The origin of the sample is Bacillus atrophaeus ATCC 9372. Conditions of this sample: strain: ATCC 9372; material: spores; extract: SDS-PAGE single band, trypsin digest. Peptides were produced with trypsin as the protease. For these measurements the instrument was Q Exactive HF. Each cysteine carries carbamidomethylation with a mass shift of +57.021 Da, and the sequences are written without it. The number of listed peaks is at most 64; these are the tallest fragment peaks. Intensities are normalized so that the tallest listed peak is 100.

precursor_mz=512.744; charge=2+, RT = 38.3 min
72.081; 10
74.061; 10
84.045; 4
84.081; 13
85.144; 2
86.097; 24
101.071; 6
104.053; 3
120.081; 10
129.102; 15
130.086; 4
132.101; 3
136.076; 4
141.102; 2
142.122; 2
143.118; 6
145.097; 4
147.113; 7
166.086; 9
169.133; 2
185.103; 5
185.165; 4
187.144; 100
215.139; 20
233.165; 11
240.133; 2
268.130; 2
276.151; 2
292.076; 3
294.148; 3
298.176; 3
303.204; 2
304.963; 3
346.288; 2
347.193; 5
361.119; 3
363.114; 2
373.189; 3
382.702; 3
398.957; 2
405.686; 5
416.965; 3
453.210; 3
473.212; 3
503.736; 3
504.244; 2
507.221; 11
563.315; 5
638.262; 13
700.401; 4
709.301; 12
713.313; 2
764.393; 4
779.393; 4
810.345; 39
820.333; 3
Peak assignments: 74.061 is a1; 84.045 is imm E-H2O; 84.081 is imm K-NH3; 86.097 is imm L/I; 104.053 is imm M; 129.102 is y1-H2O; 130.086 is y1-NH3; 147.113 is y1; 187.144 is a2; 215.139 is b2; 276.151 is y2; 292.076 is int MC; 298.176 is b3-H2O; 347.193 is y3; 361.119 is int CAE; 363.114 is int AMC; 453.210 is y8-H2O^2+; 503.736 is precursor-H2O^2+; 507.221 is y4; 638.262 is y5; 709.301 is y6; 810.345 is y7
Possible identities:
1. TLTAMCAEK: 0.99
Modifications: only the fixed ones; Formula: C41H73N11O15S2; Calculated monoisotopic mass: 1023.4729 Da; Intensity explained: 68%; Protein: GTP cyclohydrolase 1 type 2 homolog (BATR1942_10895, A0ABM5LZ70); Protein positions: 346-354; Organism: Bacillus atrophaeus; Observed mass: 1023.473 Da; Order taken from the database: T1-L2